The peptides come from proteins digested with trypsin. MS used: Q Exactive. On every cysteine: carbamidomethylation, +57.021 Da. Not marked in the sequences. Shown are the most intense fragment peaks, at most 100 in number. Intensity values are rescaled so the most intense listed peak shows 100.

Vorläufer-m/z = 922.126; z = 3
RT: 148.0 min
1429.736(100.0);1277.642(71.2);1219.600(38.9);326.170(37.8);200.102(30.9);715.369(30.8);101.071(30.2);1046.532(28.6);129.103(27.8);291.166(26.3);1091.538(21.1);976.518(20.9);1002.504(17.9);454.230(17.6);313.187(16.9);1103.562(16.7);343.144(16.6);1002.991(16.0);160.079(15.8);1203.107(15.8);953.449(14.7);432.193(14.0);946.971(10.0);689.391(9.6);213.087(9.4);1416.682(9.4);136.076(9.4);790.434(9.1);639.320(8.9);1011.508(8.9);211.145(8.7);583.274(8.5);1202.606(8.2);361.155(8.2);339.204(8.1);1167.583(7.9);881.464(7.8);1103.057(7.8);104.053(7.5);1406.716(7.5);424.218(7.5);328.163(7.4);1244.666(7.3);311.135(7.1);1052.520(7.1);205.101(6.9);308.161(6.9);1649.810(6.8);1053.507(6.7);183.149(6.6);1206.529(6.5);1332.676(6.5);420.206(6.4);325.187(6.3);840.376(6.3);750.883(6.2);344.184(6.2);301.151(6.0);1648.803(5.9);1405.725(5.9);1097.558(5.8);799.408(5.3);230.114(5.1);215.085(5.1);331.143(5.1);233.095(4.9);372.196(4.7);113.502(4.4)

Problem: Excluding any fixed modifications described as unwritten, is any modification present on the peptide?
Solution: No modifications to list.

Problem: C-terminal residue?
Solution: Lysine, i.e. K.

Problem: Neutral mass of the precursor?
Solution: 2763.356 Da. Working: subtract the proton mass 1.00728 from the m/z, then multiply by 3.

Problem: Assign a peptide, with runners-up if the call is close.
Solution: MTQAQLAQMINEKPQVIQEYESGK
Confidence in the match: 0.99

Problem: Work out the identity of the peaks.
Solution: 1277.642: y11 | 101.071: immonium Q | 1046.532: y18 2+ | 129.103: y1-H2O | 291.166: y3 | 1091.538: b19 2+ | 1002.504: y17-NH3 2+ | 313.187: int AQL | 1103.562: y19 2+ M+1 | 343.144: b3-H2O | 1203.107: y21 2+ M+1 | 953.449: y8 | 432.193: b4 | 946.971: y16 2+ | 136.076: immonium Y | 639.320: y11 2+ | 583.274: y5 | 1202.606: y21 2+ | 361.155: b3 | 881.464: y15 2+ | 1103.057: y19 2+ | 104.053: immonium M | 328.163: int QAQ | 1052.520: y9 | 205.101: a2 | 1649.810: y14 M+1 | 420.206: y4 | 325.187: int PQV | 840.376: y7 | 301.151: int TQA | 1648.803: y14 | 1405.725: y12 | 215.085: b2-H2O | 331.143: int AQM | 233.095: b2

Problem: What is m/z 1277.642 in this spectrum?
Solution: For m/z 1277.642, the assignment is y11: the last 11 residues (PQVIQEYESGK), charge 1+.